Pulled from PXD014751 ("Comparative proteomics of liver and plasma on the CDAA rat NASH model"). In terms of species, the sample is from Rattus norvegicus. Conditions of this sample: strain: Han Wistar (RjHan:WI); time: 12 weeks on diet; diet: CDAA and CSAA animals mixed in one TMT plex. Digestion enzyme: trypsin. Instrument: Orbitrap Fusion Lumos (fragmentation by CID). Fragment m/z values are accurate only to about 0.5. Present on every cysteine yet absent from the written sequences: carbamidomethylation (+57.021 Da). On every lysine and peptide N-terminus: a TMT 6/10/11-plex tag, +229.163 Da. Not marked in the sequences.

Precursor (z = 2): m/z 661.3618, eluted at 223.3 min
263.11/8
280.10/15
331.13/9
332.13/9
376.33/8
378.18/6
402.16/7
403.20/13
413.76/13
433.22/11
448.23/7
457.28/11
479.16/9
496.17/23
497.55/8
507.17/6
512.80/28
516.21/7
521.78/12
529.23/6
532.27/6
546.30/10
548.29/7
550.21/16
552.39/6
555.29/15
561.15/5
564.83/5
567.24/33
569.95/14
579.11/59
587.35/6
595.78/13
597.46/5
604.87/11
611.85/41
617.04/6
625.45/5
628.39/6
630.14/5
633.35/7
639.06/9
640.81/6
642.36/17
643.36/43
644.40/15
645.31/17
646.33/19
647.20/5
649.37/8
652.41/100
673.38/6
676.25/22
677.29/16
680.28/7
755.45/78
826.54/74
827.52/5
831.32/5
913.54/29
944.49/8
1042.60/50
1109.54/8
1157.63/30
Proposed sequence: GLELIASENF (very high)
Modified residues: only the fixed ones
Molecular formula: C57[13C]4H97N12[15N]O19
Calculated monoisotopic mass: 1320.7128 Da
Intensity explained: 44%
Bonds covered: 6 of 9
Precursor neutral mass: 1320.709 Da
Peptide ends: one end was not made by the enzyme
Order not fixed by the main ion series: G1-E3, N9-F10
Peaks accounted for: 263.11: y2-NH3; 280.10: y2; 479.16: y4-NH3; 496.17: y4; 529.23: b3; 550.21: y5-NH3; 567.24: y5; 642.36: b4; 652.41: precursor-H2O++; 680.28: y6; 755.45: b5; 826.54: b6; 827.52: b6 13C; 913.54: b7; 1042.60: b8